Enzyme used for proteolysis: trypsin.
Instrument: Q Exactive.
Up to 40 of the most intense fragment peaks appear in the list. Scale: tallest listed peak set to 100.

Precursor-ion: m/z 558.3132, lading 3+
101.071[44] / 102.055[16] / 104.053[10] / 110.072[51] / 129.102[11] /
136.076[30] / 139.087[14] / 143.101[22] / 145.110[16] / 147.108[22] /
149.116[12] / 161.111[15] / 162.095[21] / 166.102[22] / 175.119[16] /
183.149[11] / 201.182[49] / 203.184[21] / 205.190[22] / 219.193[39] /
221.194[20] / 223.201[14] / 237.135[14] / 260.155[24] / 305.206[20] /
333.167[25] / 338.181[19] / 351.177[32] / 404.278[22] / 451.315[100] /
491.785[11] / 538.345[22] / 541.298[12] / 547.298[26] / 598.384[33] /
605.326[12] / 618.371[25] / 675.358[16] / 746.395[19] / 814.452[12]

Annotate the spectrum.
| m/z | ion |
|---|---|
| 451.315 | y1 |
| 110.072 | H immonium |
| 101.071 | Q immonium |
| 598.384 | y2 |
| 351.177 | b3 |
| 547.298 | b5 |
| 333.167 | b3-H2O |
| 338.181 | b6^2 |
| 746.395 | b7 |
| 675.358 | b6 |
| 102.055 | E immonium |
| 237.135 | b2 |
| 814.452 | y4 |

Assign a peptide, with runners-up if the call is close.
HVNPVQALSEFK(+304.21)
Confidence: confident

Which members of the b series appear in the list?
b2, b3, b5, b6 and b7.

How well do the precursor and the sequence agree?
Calculation gives m/z 558.3156, hence an error of -4.4 ppm.

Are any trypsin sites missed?
No site was missed.